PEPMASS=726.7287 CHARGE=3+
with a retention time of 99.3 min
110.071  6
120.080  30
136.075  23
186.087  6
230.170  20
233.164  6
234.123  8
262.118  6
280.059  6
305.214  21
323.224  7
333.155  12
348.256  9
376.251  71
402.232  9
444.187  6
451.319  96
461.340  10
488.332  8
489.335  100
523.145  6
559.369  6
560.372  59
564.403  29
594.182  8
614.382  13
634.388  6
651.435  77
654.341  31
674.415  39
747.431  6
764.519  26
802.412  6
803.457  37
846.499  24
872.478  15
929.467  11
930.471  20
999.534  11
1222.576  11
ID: [+304.2071]-AIANEC[+47.9847]QANFISIK[+304.2071] - fairly confident
Molecular formula: C82[13C]14H158N20[15N]4O30S; Monoisotopic mass: 2177.1647 Da; Explained intensity: 72%; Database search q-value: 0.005; Protein match: Transitional endoplasmic reticulum ATPase (Vcp, Q01853); Protein positions: 530-543; Species: Mus musculus; Stretches of unproven order: C6-F10
Fragment ions: [(120.08, "imm. F"), (186.09, "internal-AN"), (234.12, "internal-NF-CO"), (262.12, "internal-NF"), (280.06, "internal-C[+47.9847]Q"), (305.21, "whole tag"), (333.16, "internal-ANF"), (348.26, "a1"), (376.25, "b1"), (451.32, "y1"), (461.34, "a2"), (489.34, "b2"), (523.15, "internal-NEC[+47.9847]Q"), (560.37, "b3"), (564.40, "y2"), (651.44, "y3"), (674.42, "b4"), (764.52, "y4"), (803.46, "b5")]

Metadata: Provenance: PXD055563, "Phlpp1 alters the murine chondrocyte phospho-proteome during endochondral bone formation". Sample species: Mus musculus. Experimental condition: material: chondrocytes; extract: total protein (unenriched); fraction: 06. Protease: trypsin. The mass spectrometer used for acquisition was Orbitrap Fusion Lumos.